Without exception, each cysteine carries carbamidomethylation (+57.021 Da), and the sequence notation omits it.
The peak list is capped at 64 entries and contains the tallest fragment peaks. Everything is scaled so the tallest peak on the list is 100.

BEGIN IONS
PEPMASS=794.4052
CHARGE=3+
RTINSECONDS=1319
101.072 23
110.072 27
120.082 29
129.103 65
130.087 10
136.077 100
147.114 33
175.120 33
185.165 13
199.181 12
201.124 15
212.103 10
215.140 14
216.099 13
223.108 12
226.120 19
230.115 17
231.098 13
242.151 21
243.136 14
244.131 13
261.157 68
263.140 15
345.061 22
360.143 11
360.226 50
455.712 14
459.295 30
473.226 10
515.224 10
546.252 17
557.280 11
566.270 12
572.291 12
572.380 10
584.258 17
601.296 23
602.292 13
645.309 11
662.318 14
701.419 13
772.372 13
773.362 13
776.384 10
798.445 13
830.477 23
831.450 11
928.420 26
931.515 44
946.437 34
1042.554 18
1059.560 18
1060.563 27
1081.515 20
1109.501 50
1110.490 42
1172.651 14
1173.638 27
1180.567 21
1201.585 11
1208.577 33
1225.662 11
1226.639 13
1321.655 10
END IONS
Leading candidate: GRTQGGSQSSYVLQ(deam)TEELVVNK 80%; GRTQGGSQSSYVLQTEELVVNK with an M+1 precursor 20%
Either deamidation, or the instrument picked a heavier isotope.
Protein match: Semenogelin-2 (SEMG2, Q02383); Protein positions: 184-205; Species: Homo sapiens; Neutral mass: 2380.194 Da
Peak identities for the first candidate: 101.072: imm(Q), 129.103: y1-H2O+, 130.087: y1-NH3+, 136.077: imm(Y), 147.114: y1+, 212.103: int TQ-H2O, 215.140: int LQ(deam)-CO, 216.099: int SQ, 230.115: int TQ, 231.098: int Q(deam)T, 243.136: int LQ(deam), 244.131: y2-NH3+, 261.157: y2+, 263.140: int YV, 360.143: int Q(deam)TE, 360.226: y3+, 459.295: y4+, 473.226: int LQ(deam)TE, 546.252: b11-H2O++, 557.280: b6+, 572.380: y5+, 701.419: y6+, 772.372: b8+, 776.384: b15++, 830.477: y7+, 928.420: b10-H2O+, 931.515: y8+, 946.437: b10+, 1042.554: y9-H2O+, 1060.563: y9+, 1081.515: a11+, 1109.501: b11+, 1173.638: y10+, 1208.577: b12+, 1321.655: b13+

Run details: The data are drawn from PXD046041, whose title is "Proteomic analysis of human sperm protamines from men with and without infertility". The origin of the sample is Homo sapiens. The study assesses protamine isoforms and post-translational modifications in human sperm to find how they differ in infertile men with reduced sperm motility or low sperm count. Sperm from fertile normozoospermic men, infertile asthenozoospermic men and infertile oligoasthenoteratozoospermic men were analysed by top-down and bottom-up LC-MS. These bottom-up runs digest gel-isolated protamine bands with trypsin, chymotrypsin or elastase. Experimental condition: material: sperm; extract: acid-extracted protamines, gel bands of protamine 1 and 2. Proteolysis was carried out with trypsin. Spectra from Orbitrap Fusion Lumos.